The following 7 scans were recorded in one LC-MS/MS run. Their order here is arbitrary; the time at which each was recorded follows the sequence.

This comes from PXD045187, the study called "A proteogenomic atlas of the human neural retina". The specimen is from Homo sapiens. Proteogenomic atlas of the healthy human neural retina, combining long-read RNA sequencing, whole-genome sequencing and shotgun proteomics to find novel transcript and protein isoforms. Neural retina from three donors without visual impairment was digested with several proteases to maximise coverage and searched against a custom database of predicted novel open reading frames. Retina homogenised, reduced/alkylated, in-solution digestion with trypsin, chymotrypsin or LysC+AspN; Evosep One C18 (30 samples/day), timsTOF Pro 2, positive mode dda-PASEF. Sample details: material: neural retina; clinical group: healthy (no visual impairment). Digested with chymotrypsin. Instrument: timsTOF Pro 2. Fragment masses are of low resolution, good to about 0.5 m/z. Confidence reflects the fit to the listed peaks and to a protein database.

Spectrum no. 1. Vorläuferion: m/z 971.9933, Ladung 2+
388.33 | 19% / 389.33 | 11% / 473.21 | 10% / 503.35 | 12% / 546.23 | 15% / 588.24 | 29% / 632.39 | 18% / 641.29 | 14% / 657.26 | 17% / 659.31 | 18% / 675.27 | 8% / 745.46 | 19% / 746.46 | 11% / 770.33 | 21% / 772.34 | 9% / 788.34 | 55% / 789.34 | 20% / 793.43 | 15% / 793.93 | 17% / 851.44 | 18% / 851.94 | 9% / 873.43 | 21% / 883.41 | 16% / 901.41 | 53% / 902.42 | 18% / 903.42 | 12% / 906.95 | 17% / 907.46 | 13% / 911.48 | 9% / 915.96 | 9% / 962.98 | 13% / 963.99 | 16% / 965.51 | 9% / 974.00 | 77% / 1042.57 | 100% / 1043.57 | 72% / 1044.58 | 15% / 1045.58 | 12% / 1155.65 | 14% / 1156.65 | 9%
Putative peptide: LEDDDSLLPAEIEDKKL
Est. probability: 0.99
Alternatives: n/a
Explained peaks: 388.33 y3, 473.21 b4, 503.35 y4, 588.24 b5, 632.39 y5, 657.26 b6-H2O, 675.27 b6, 745.46 y6, 746.46 y6+i, 770.33 b7-H2O, 788.34 b7, 789.34 b7+i, 793.43 y14²⁺, 873.43 a8, 883.41 b8-H2O, 901.41 b8, 902.42 b8+i, 962.98 p-H2O²⁺, 1042.57 y9, 1043.57 y9+i, 1155.65 y10, 1156.65 y10+i
tR = 30.3 min

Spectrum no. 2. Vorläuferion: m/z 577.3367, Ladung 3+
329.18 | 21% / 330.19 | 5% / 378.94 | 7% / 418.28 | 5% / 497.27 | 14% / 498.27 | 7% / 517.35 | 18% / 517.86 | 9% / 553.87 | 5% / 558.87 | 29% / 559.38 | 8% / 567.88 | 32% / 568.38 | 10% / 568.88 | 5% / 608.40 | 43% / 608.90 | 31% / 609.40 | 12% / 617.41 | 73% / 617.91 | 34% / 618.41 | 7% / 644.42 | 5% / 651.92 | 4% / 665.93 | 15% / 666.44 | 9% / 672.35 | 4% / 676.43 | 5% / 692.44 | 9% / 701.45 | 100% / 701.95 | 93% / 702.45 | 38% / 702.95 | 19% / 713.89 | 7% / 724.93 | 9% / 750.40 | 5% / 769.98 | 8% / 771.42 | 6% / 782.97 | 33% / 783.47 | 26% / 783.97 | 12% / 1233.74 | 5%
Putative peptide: LGKKVTHAVVTVPAYF
Est. probability: 0.99
Alternatives: n/a
Explained peaks: 329.18 y2, 418.28 b8²⁺, 497.27 y4, 517.35 b10²⁺, 558.87 b11-H2O²⁺, 567.88 b11²⁺, 608.40 b12-H2O²⁺, 617.41 b12²⁺, 665.93 b13²⁺, 692.44 b14-H2O²⁺, 701.45 b14²⁺, 771.42 y14-H2O²⁺, 782.97 b15²⁺, 1233.74 b12
tR = 25.4 min

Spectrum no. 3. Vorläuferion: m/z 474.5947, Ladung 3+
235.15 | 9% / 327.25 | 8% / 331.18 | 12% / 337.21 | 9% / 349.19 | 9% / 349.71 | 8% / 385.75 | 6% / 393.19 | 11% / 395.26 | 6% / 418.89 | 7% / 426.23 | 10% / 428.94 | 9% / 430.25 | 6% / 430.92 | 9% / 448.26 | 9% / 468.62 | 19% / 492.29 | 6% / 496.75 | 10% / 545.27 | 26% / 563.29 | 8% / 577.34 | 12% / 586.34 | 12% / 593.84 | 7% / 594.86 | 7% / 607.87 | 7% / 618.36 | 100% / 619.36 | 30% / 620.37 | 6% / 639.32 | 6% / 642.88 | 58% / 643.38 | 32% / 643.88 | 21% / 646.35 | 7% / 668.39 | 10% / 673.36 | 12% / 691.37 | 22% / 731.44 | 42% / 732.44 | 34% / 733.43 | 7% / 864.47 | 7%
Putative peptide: HPNVDKLGRIC[Carbamidomethyl]L
Est. probability: 0.99
Alternatives: n/a
Explained peaks: 235.15 b2, 331.18 b3-H2O, 337.21 b6-H2O²⁺, 349.19 b3, 428.94 y11³⁺, 448.26 b4, 468.62 p-H2O³⁺, 545.27 b5-H2O, 563.29 b5, 618.36 y5, 619.36 y5+i, 642.88 y11²⁺, 673.36 b6-H2O, 691.37 b6, 731.44 y6
tR = 21.8 min

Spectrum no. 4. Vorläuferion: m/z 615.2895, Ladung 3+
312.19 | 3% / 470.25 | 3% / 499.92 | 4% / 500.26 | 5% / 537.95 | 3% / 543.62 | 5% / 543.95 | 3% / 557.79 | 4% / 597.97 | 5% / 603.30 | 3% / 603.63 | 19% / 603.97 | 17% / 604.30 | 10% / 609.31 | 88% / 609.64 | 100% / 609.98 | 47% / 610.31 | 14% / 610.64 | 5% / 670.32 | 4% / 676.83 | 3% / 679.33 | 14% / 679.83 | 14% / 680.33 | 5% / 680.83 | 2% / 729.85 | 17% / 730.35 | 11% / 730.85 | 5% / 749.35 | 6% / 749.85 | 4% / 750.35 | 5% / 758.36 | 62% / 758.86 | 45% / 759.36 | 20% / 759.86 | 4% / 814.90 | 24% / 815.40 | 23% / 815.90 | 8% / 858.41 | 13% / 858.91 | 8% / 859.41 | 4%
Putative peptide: QSIGTENTEENRRFY
Est. probability: 0.99
Alternatives: n/a
Explained peaks: 470.25 b5-NH3, 557.79 y8²⁺, 609.64 p-H2O³⁺, 679.33 y10²⁺, 729.85 y11²⁺, 730.35 b7, 758.36 y12²⁺ or b13²⁺, 814.90 y13²⁺, 858.41 y14²⁺
tR = 16.5 min

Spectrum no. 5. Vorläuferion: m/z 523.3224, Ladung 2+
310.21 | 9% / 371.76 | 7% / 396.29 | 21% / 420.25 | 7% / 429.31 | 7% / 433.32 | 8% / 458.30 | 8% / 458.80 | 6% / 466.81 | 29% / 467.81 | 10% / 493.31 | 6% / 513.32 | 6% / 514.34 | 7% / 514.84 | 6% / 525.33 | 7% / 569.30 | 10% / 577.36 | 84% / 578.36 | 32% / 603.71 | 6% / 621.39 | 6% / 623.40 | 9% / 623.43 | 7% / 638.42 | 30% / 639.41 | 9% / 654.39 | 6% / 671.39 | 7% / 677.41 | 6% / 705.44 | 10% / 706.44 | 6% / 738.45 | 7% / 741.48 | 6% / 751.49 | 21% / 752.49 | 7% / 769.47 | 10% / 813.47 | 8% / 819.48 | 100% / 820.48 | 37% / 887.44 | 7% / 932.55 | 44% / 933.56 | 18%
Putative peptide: ILNKPGLKY
Est. probability: 0.85
Alternatives: LLNKPGLKY, probability 0.10
Explained peaks for the leading candidate: 310.21 y2, 466.81 y8²⁺, 514.34 p-H2O²⁺, 577.36 y5, 578.36 y5+i, 623.40 b6, 705.44 y6, 819.48 y7, 820.48 y7+i, 932.55 y8, 933.56 y8+i
tR = 16.6 min

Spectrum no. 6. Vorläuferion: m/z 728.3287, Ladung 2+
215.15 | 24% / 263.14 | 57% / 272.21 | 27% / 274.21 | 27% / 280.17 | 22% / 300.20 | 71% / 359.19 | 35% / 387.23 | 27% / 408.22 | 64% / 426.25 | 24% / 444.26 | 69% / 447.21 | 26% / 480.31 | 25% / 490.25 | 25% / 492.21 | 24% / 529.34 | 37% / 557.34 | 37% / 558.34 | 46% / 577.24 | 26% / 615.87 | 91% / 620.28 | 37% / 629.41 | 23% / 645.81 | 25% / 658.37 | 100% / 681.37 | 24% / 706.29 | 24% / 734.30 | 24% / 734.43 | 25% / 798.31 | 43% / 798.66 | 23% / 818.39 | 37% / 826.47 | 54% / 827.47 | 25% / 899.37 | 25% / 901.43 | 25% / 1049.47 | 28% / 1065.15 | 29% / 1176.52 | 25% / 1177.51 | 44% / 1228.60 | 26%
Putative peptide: WLSGLTC[Carbamidomethyl]TEQNF
Est. probability: 0.99
Alternatives: n/a
Explained peaks: 263.14 y2-NH3, 272.21 a2, 280.17 y2, 300.20 b2, 359.19 a3, 387.23 b3, 408.22 y3, 426.25 b4-H2O, 444.26 b4, 529.34 a5, 557.34 b5, 620.28 y5-H2O, 658.37 b6, 798.31 y6, 818.39 b7, 899.37 y7, 901.43 b8-H2O, 1176.52 b10
tR = 35.7 min

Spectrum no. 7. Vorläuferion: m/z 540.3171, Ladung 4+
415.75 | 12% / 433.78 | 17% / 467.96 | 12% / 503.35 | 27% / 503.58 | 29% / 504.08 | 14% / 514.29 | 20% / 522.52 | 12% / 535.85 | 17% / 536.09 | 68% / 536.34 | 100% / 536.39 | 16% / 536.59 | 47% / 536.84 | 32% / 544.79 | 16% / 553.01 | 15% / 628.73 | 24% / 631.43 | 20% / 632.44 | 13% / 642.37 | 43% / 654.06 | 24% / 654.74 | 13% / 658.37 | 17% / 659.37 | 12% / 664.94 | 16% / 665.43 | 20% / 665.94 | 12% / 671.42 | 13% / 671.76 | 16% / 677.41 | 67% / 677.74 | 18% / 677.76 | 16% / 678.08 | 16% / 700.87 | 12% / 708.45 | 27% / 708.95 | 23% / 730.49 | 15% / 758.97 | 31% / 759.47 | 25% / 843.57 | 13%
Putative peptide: KANAEKTSGSNVKIVKVKKE
Est. probability: 0.99
Alternatives: n/a
Explained peaks: 415.75 b8²⁺, 503.35 y4, 514.29 b5, 544.79 b11²⁺, 631.43 y5, 642.37 b6, 658.37 b13²⁺, 664.94 y12²⁺, 677.41 y19³⁺, 708.45 y13²⁺, 730.49 y6, 758.97 y14²⁺, 843.57 y7
tR = 7.7 min